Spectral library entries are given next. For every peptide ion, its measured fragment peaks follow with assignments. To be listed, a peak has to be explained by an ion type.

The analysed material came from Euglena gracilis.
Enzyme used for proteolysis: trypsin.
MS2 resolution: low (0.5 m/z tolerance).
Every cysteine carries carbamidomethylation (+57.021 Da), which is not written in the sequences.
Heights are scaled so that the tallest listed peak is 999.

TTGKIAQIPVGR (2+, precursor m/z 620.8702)
(428.23 446) "y4+"
(501.27 249) "b5+"
(519.80 237) "y10++"
(541.32 564) "y5+"
(669.37 348) "y6+"
(700.37 190) "b7+"
(740.42 999) "y7+"
(741.42 306) "y7+ iso1"
(853.50 291) "y8+"
(1009.59 207) "b10+"
Match confidence: near certain, 99%

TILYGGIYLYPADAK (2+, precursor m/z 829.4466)
(187.12 59) "a2+"
(215.11 281) "b2+"
(328.19 310) "b3+"
(404.19 56) "y4+"
(463.27 193) "a4+"
(491.25 52) "b4+"
(501.24 999) "y5+"
(502.24 292) "y5+ iso1"
(520.29 62) "a5+"
(577.31 107) "a6+"
(584.31 60) "y11++"
(587.29 72) "b6-H2O+"
(605.31 214) "b6+"
(646.29 85) "y6-H2O+"
(664.31 379) "y6+"
(666.32 108) "y12++"
(700.38 126) "b7-H2O+"
(718.40 62) "b7+"
(722.36 167) "y13++"
(777.40 378) "y7+"
(779.39 81) "y14++"
(820.43 62) "prec-H2O++"
(863.44 65) "b8-H2O+"
(940.47 511) "y8+"
(941.47 370) "y8+ iso1"
(1053.56 74) "y9+"
(1110.58 232) "y10+"
(1111.58 110) "y10+ iso1"
(1167.60 644) "y11+"
(1168.60 323) "y11+ iso1"
(1330.68 99) "y12+"
Match confidence: near certain, 99%